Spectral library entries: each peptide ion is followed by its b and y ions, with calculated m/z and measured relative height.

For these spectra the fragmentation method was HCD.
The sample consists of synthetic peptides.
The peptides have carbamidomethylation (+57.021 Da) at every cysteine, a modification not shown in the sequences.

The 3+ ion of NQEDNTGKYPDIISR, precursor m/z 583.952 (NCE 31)
175.119 85 y1; 243.109 32 b2; 244.663 2 y4++; 262.151 31 y2; 302.177 2 y5++
350.703 38 y6++; 372.151 13 b3; 375.235 22 y3; 432.235 16 y7++; 444.196 2 b8++
488.319 52 y4; 496.282 3 y8++; 524.793 12 y9++; 575.317 23 y10++; 601.221 1 b5
603.346 22 y5; 632.338 9 y11++; 689.852 34 y12++; 700.399 100 y6; 702.269 1 b6
754.373 54 y13++; 863.462 34 y7; 887.385 1 b8; 991.557 1 y8; 1048.579 10 y9
1050.449 1 b9; 1149.626 2 y10; 1378.696 1 y12

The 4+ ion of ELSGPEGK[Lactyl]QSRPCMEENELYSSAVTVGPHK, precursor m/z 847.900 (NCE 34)
147.113 17 y1; 243.134 25 b2; 284.172 5 y2; 381.224 29 y3; 420.231 10 y12+++
438.246 70 y4; 484.240 7 b5; 537.314 29 y5; 638.362 68 y6; 737.430 46 y7
808.468 38 y8; 895.500 56 y9; 982.532 100 y10; 1145.595 84 y11; 1241.612 9 b11
1258.679 18 y12

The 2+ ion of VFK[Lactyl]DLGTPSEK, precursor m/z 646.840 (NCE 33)
147.113 25 y1; 247.144 16 b2; 276.155 5 y2; 363.187 11 y3; 447.260 17 b3
460.240 100 y4; 523.772 7 y9++; 561.288 12 y5; 562.287 11 b4; 597.306 8 y10++
618.309 41 y6; 731.393 35 y7; 732.393 13 b6; 846.420 73 y8; 1046.536 56 y9
1193.605 8 y10

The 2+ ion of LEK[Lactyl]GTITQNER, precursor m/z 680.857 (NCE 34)
175.119 100 y1; 243.134 20 b2; 304.162 5 y2; 418.204 3 y3; 443.250 6 b3
546.263 8 y4; 647.311 32 y5; 714.403 4 b6; 760.395 22 y6; 861.442 18 y7
918.464 62 y8; 1057.552 15 b9; 1118.580 27 y9; 1247.623 5 y10